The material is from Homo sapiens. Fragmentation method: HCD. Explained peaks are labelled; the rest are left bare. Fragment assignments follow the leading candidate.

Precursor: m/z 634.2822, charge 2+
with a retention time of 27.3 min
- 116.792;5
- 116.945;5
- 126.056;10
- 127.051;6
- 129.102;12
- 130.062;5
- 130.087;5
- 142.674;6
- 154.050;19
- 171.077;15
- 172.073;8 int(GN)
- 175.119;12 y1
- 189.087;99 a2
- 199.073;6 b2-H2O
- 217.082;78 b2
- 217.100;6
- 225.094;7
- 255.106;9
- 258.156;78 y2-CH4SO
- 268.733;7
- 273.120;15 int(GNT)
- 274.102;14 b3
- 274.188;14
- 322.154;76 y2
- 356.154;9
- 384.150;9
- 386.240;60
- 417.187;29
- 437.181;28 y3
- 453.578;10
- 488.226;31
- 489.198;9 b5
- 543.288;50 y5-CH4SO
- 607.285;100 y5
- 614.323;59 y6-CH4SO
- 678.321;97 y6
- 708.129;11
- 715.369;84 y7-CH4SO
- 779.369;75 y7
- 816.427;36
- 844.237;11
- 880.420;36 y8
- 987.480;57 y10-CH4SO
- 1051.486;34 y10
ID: SEGNTTAGLDM[Oxidation]R
Estimated probability: 99%
Modifications: oxidation on M11
Elemental formula: C48H82N16O22S
Precursor mass error: -0.9 ppm
Explained intensity: 75%
Source protein: T-complex protein 1 subunit beta (CCT2, P78371)
Location: 470-481
Taxon: Homo sapiens
Measured neutral mass: 1266.550 Da
Residues whose order the peaks leave open: S1-E2, G8-L9